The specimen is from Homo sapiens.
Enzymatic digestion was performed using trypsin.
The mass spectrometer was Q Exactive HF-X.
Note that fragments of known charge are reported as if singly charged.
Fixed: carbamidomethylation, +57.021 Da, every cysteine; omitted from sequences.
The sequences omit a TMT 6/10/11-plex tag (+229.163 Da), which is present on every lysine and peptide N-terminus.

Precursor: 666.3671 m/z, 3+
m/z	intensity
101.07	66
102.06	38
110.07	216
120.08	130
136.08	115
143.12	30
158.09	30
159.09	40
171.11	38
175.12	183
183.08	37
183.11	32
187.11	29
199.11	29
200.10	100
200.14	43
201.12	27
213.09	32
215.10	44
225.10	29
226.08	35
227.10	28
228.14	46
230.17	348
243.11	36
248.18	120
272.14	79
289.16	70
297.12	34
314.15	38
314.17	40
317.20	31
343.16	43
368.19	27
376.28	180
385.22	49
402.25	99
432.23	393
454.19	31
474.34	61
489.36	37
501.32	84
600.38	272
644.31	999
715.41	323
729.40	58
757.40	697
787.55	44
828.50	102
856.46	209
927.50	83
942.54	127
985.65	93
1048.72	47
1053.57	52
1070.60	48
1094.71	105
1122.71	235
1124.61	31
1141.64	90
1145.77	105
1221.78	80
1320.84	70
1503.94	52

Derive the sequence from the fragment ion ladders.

The neutral mass of the precursor (m/z 666.3671, 3+) is 1996.079 Da.

y ladder from the C-terminus, baseline water + proton = 19.018:
y1 175.12: +156.10 = R
y2 289.16: +114.04 = N
y3 402.25: +113.09 = L/I
y4 501.32: +99.07 = V
y5 600.38: +99.06 = V
y6 715.41: +115.03 = D
y7 828.50: +113.09 = L/I
y8 942.54: +114.04 = N
y9 1070.60: +128.06 = Q
y10 1141.64: +71.04 = A
Mass difference, last y ion to MH+: 855.45 = residues not identified by this step

Take a proton (1.007) as the start and read the b series from the N-terminus:
b1 317.20: +316.19 = S with the terminal +229.16
b2 432.23: +115.03 = D
b4 644.31: +212.08 = a gap that could be D + P
b5 757.40: +113.09 = L/I
b6 856.46: +99.06 = V
b7 927.50: +71.04 = A

From these steps alone: SD[212.08 Da]LVAQNLDVVLNR. I and L are not distinguished.

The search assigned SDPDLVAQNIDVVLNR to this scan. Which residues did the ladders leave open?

PD accounts for the 212.08 gap (calc. 212.080).
The peptide's calculated mass is 1996.079 Da.

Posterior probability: 99%
Annotated peaks:
101.07  imm(Q)
143.12  VA-CO internal
158.09  y1-NH3
171.11  VA internal
175.12  y1
187.11  DV-CO internal
200.10  AQ internal
200.14  NI-CO internal
213.09  DP internal
215.10  DV internal
228.14  NI internal
230.17  whole tag
243.11  QN internal
272.14  y2-NH3
289.16  y2
314.15  AQN internal
314.17  DVV internal
317.20  b1
343.16  NID internal
385.22  y3-NH3
402.25  y3
432.23  b2
501.32  y4
600.38  y5
644.31  b4
715.41  y6
729.40  a5
757.40  b5
828.50  y7
856.46  b6
927.50  b7
942.54  y8
1053.57  y9-NH3
1070.60  y9
1124.61  y10-NH3
1141.64  y10